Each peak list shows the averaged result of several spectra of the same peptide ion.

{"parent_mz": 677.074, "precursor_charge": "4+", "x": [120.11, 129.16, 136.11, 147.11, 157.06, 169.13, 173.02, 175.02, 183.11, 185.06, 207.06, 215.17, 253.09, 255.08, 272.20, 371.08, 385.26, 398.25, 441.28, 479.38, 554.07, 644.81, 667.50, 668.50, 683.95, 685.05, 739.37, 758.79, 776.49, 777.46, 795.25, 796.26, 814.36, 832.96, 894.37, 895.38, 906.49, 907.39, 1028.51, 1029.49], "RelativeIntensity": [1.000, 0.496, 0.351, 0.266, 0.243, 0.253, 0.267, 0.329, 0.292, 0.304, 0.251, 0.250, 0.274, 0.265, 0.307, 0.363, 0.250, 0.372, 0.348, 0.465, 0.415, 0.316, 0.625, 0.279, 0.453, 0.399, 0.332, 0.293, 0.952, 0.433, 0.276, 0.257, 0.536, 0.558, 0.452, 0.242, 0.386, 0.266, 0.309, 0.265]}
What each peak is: F immonium 120.11 | y15²⁺ 776.49 | y16²⁺ 832.96 | y7 814.36 | y13²⁺ 683.95 | b8 894.37 | b5 554.07 | y17²⁺ 906.49 | b7²⁺ 398.25 | y1 175.02 | y9 1028.51 | y2 272.20 | b7 795.25 | b2 253.09 | y2-NH3 255.08 | y3 385.26 | y1-H2O 157.06 | b8 13C 895.38
Candidates:
- DHPGM[+15.9949]IQVFLGQSGGHDVEGNELPR [near certain]
Theoretical neutral mass: 2704.2664 Da

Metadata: Species sampled: Zea mays. The experiment used HCD for fragmentation. Expect fragment mass errors of up to 0.5 m/z.